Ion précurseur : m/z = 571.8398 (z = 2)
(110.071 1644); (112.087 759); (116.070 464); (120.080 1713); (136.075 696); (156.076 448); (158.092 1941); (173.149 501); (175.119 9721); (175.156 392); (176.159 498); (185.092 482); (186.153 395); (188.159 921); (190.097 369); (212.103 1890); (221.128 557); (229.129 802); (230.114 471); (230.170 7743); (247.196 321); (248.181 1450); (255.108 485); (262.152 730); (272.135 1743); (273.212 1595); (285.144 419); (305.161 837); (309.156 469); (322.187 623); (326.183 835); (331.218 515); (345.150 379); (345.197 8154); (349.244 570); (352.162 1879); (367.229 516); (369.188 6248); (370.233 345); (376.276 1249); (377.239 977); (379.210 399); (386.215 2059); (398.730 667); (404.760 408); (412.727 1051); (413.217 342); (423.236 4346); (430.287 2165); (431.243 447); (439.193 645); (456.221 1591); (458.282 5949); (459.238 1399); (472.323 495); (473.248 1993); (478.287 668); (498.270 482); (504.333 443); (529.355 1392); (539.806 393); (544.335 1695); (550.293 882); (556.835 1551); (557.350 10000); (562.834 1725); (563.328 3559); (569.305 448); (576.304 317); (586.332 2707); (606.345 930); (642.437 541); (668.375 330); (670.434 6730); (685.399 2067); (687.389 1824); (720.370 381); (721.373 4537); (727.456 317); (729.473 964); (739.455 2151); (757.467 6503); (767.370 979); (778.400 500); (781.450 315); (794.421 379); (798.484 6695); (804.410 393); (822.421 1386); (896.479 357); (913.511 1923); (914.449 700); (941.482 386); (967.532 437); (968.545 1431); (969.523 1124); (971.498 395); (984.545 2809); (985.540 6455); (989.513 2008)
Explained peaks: 175.119: y1, 386.215: y3, 473.248: y4, 586.332: y5, 685.399: y6, 798.484: y7, 345.197: b1, 458.282: b2, 557.350: b3, 670.434: b4, 757.467: b5, 158.092: y1-NH3, 272.135: y2-NH3, 369.188: y3-NH3, 456.221: y4-NH3, 569.305: y5-NH3, 668.375: y6-NH3, 781.450: y7-NH3, 739.455: b5-H2O, 430.287: a2, 529.355: a3, 642.437: a4, 729.473: a5, 562.834: prec-H2O 2+, 563.328: prec-NH3 2+, 185.092: int(SP), 212.103: int(PN), 112.087: R-NH3 immonium, 230.170: whole tag
Putative peptide: [+229.1629]-DLVLSPNR
Probability: 99%
Alternatives: nothing close
Precursor mass error: -0.7 ppm | Protein: Plexin-A1 (Plxna1, P70206) | Position in protein: 487-494 | Observed mass: 1141.665 Da

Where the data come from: The study's record names Homo sapiens and Mus musculus. The sample: method: TMT isobaric labelling, high pH reversed-phase fractionation, nanoLC-MS/MS DDA; fraction: fraction 11. Proteins were digested with trypsin. Peptide fragmentation: HCD.